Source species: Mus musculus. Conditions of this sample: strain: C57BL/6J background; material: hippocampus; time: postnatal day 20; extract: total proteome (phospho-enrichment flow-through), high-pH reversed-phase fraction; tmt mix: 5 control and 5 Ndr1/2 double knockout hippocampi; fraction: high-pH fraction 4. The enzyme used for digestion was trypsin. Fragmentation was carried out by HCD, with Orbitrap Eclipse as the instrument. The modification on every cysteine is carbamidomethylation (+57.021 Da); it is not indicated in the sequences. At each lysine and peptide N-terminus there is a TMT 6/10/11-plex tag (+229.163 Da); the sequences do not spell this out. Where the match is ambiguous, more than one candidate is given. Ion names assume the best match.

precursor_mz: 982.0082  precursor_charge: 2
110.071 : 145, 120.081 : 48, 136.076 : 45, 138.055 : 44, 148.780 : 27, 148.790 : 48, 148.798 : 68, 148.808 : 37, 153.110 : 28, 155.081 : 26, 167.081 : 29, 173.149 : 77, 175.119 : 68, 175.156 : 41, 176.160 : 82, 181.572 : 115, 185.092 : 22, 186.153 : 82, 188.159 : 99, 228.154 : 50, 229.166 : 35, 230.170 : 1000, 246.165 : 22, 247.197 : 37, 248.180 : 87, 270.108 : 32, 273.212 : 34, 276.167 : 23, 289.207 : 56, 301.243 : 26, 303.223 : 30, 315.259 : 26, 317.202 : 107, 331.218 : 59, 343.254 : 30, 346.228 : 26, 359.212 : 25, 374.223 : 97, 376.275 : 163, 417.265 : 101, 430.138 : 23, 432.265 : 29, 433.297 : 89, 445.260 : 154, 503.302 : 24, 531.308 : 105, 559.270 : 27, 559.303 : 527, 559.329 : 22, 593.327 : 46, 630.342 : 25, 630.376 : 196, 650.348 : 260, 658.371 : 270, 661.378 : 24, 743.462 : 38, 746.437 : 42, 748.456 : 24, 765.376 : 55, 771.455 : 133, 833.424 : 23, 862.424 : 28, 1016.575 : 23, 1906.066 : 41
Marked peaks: {"230.170": "whole tag", "559.303": "b4", "658.371": "b5", "650.348": "y4", "630.376": "a5", "376.275": "y1", "445.260": "b3", "771.455": "b6", "317.202": "b1", "531.308": "a4", "417.265": "a3", "374.223": "b2", "433.297": "y2", "289.207": "a1", "765.376": "y5", "593.327": "y3", "743.462": "a6", "270.108": "GPN[Deamidated] internal", "862.424": "y6", "346.228": "a2", "430.138": "CGPN[Deamidated] internal"}
Top candidate: SGANVLICGPN[Deamidated]GCGK (confidence 99%)
Molecular formula: C76[13C]8H141N21[15N]2O26S2
Precursor error: -2.6 ppm
Explained intensity: 65%
Cleavages seen: 12 of 14
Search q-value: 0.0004
Source protein: ATP-binding cassette sub-family D member 3 (Abcd3, P55096)
Location: 465-479
Measured neutral mass: 1962.002 Da
Residues whose order the peaks leave open: I7-G9